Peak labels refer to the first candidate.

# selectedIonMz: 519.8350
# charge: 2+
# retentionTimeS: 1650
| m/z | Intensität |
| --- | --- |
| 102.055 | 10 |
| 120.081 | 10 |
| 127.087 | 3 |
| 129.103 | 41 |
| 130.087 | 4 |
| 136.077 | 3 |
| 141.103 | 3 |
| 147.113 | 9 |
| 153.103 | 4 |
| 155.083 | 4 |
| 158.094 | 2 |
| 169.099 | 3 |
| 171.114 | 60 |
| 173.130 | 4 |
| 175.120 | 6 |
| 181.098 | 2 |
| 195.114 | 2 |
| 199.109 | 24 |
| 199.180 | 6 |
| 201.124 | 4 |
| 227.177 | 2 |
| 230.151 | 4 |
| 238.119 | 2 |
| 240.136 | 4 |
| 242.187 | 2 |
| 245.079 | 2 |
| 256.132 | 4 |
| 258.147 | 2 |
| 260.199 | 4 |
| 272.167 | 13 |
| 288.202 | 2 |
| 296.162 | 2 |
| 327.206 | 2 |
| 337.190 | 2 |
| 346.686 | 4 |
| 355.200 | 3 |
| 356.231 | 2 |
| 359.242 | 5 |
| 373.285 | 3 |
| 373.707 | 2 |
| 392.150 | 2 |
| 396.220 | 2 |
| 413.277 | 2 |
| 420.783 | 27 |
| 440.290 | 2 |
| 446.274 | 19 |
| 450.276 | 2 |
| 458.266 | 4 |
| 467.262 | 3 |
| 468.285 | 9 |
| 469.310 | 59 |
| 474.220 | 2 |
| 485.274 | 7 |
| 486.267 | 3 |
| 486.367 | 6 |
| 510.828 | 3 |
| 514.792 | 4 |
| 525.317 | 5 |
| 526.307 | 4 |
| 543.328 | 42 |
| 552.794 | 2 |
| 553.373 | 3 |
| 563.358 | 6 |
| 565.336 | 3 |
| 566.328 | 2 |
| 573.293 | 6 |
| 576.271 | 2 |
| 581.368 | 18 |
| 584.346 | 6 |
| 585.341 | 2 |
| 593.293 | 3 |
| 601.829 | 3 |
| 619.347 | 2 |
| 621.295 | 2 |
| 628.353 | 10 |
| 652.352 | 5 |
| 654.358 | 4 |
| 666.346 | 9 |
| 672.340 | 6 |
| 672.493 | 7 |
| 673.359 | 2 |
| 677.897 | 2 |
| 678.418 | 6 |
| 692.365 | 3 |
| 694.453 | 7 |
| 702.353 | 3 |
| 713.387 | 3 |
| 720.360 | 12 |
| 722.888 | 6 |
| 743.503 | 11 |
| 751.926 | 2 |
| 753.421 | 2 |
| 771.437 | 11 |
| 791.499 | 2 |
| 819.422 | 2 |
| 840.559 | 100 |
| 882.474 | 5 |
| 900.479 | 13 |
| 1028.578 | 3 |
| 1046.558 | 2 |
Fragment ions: y1+ 147.11 | y2+ 260.20 | y3+ 373.29 | y4+ 486.37 | y7+ 743.50 | y8+ 840.56 | y8++ 420.78 | y9++ 469.31 | b2+ 199.11 | b3+ 296.16 | y1-H2O+ 129.10 | y1-NH3+ 130.09 | y2-H2O+ 242.19 | b2-H2O+ 181.10 | a2+ 171.11 | precursor-H2O++ 510.83 | int(PA-CO) 141.10 | int(PA) 169.10 | int(PP) 195.11 | int(LL-CO) 199.18 | int(LL) 227.18 | int(PAS-H2O) 238.12 | int(ASV-H2O) 240.14 | int(PAS) 256.13 | int(ASV) 258.15 | int(PASV) 355.20 | int(SVLL) 413.28 | int(PASVL) 468.29 | int(PPASVL) 565.34 | int(PASVLL) 581.37
Candidate: TPPASVLLIK
Confidence in the match: 99%
Molecular formula: C49H87N11O13 | Theoretical neutral mass: 1037.6485 Da | Precursor error: +6.7 ppm | Bonds covered: 7 of 9 | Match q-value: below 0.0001 | Protein match: Large ribosomal subunit protein uL11 (rplK, P62433) | Residues: 72-81 | Precursor neutral mass: 1037.655 Da | Order taken from the database: A4-V6
Likely also present: VTKEDFVGGLKEVEPSALR (4+), giving y1+ 175.12 | b2+ 201.12 | y2+ 288.20 | y3+ 359.24 | y4+ 446.27 | b4+ 458.27 | y5+ 543.33 | b5+ 573.29 | b6+ 720.36 | y7+ 771.44 | y8+ 900.48 | y9+ 1028.58 | b10+ 1046.56

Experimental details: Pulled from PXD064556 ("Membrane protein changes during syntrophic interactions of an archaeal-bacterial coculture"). The study covers Nitratidesulfovibrio vulgaris str. Hildenborough and Methanococcus maripaludis S2. Recorded for this sample: material: whole cells; medium: CCMA medium, anaerobic, 37 °C; time: stationary phase. Proteolysis: trypsin. Fragmentation was carried out by HCD, with Orbitrap Exploris 480 as the instrument.